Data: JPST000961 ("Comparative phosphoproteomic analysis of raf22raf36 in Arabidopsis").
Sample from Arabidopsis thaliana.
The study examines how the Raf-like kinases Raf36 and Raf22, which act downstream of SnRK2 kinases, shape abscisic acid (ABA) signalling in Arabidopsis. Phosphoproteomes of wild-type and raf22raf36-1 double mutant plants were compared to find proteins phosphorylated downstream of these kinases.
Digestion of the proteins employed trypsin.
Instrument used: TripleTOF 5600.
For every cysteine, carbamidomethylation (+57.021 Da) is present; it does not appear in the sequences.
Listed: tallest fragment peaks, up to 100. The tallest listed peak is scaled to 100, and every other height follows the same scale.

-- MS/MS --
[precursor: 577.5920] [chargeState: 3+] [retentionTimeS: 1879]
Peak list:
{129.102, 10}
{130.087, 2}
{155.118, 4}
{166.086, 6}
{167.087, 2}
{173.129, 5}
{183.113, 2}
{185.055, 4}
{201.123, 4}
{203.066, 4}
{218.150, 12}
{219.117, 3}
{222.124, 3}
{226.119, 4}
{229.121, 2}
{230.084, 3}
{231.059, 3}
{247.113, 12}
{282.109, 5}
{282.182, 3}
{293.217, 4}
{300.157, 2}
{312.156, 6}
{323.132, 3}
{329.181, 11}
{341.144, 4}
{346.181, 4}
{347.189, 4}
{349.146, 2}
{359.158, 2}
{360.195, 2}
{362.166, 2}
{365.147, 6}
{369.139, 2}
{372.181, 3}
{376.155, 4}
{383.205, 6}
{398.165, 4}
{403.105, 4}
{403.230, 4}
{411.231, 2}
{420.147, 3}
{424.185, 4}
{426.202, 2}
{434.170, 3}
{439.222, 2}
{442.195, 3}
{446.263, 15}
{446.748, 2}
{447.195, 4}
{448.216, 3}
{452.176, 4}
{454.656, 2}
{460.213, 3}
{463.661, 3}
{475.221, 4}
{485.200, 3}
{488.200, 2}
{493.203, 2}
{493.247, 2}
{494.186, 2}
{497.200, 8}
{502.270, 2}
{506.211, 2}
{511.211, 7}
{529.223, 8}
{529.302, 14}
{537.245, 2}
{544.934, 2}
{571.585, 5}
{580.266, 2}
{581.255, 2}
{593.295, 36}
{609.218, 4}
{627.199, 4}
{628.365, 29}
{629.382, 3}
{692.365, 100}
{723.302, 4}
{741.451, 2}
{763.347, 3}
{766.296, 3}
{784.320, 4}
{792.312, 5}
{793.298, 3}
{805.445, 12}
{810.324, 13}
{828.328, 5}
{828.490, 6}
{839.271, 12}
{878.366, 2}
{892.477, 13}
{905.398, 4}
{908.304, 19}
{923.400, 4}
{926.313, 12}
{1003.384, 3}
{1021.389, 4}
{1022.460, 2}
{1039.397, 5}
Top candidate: DDKTS[Phospho]PDSIVM[Oxidation]VEAK [90%]; alternatively DDKT[Phospho]SPDSIVM[Oxidation]VEAK [10%]
The fragments leave the site open.
Molecular formula: C68H116N17O31PS | Calculated mass: 1729.7481 Da | Error: +3.5 ppm | Share of listed intensity explained: 66% | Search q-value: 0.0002 | Residues whose order the peaks leave open: P6-D7, A14-K15
Fragment ions (first sequence):
129.102	y1-H2O
130.087	y1-NH3
201.123	y2-NH3
203.066	a2
218.150	y2
219.117	VM[Oxidation]-CO internal
231.059	b2
247.113	VM[Oxidation] internal
300.157	VEA internal
329.181	y3-H2O
341.144	b3-H2O
346.181	VM[Oxidation]V internal
347.189	y3
359.158	b3
360.195	IVM[Oxidation] internal
376.155	M[Oxidation]VE internal
403.230	y7(2+)
420.147	b7(2+)
442.195	b4-H2O
446.263	y4
446.748	y8(2+)
454.656	b8-H2O(2+)
460.213	b4
463.661	b8(2+)
475.221	VM[Oxidation]VE internal
529.223	b5-H3PO4
529.302	y5-CH4SO
544.934	p-H3PO4(3+)
571.585	p-H2O(3+)
593.295	y5
627.199	b5
628.365	y6-CH4SO
692.365	y6
741.451	y7-CH4SO
784.320	b14-NH3(2+)
805.445	y7
828.328	b8-H3PO4
839.271	b7
892.477	y8
908.304	b8-H2O
926.313	b8
1021.389	b9-H2O
1039.397	b9